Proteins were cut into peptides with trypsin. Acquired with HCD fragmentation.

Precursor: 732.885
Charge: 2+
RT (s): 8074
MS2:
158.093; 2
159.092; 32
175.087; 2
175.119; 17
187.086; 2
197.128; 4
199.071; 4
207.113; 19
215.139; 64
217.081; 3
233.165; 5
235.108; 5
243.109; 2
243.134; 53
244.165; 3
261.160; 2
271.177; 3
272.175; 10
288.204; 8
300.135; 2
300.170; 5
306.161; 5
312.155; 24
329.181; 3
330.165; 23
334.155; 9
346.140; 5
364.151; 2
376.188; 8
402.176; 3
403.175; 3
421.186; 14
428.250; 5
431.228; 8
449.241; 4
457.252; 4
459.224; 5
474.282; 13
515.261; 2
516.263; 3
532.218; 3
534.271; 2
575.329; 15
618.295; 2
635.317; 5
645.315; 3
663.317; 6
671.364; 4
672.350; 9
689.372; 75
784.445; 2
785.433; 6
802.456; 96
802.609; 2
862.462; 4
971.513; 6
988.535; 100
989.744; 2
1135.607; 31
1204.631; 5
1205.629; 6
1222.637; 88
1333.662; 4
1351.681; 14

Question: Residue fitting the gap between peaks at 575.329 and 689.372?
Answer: Here the gap is 114.043, a match for asparagine (N) with its residue mass of 114.043.

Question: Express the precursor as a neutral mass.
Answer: 1463.755 Da, from (m/z − 1.00728) × 2.

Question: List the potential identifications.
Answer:
1) LESFWINTWLR - 99%

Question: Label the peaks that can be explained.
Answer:
158.09  y1-NH3
159.09  immonium W
175.12  y1
199.07  internal ES-H2O
207.11  internal SF-CO
215.14  a2
217.08  internal ES
235.11  internal SF
243.13  b2
271.18  y2-NH3
272.18  internal WI-CO
288.20  y2
300.17  internal WI
306.16  internal FW-CO
312.16  b3-H2O
329.18  internal INT
330.17  b3
334.16  internal FW
346.14  internal ESF-H2O
364.15  internal ESF
402.18  internal NTW
403.18  internal SFW-H2O
421.19  internal SFW
457.25  y3-NH3
459.22  b4-H2O
474.28  y3
515.26  internal WINT
534.27  internal SFWI
575.33  y4
635.32  a5
663.32  b5
671.36  y5-H2O
672.35  y5-NH3
689.37  y5
784.45  y6-H2O
785.43  y6-NH3
802.46  y6
971.51  y7-NH3
988.54  y7
1135.61  y8
1204.63  y9-H2O
1205.63  y9-H2O+i
1222.64  y9
1333.66  y10-H2O
1351.68  y10

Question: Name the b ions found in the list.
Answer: b2, b3 and b5.

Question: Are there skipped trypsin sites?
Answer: Zero missed sites.

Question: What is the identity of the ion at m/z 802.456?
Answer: At m/z 802.456: y6, corresponding to the last 6 residues (INTWLR), charge 1+.